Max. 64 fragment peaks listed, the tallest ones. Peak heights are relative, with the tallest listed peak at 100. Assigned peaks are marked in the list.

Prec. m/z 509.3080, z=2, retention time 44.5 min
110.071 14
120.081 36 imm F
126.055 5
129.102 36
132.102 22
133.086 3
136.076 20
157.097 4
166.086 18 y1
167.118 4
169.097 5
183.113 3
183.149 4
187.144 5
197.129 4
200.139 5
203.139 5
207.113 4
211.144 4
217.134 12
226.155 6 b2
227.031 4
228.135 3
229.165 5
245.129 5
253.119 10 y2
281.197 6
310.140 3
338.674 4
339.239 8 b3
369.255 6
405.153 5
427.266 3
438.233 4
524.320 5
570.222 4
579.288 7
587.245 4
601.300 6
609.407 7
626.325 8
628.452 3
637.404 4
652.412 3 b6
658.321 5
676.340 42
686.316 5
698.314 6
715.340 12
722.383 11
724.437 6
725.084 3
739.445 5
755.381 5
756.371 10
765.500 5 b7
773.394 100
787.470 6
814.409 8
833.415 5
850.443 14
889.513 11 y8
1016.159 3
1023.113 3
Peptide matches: {"KPLKANLSF": "99%"}
Precursor error: -0.4 ppm; Bonds covered: 6 of 8; From protein: Intermembrane lipid transfer protein VPS13B (VPS13B, Q7Z7G8); Observed mass: 1016.601 Da

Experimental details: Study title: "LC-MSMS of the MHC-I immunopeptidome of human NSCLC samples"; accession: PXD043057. Species sampled: Homo sapiens. Recorded for this sample: material: lung tumor tissue; clinical group: non-small cell lung carcinoma; extract: MHC class I immunoprecipitation (W6/32), eluted peptides. The analysis was done without digesting the sample with a protease. Instrument used: orbitrap.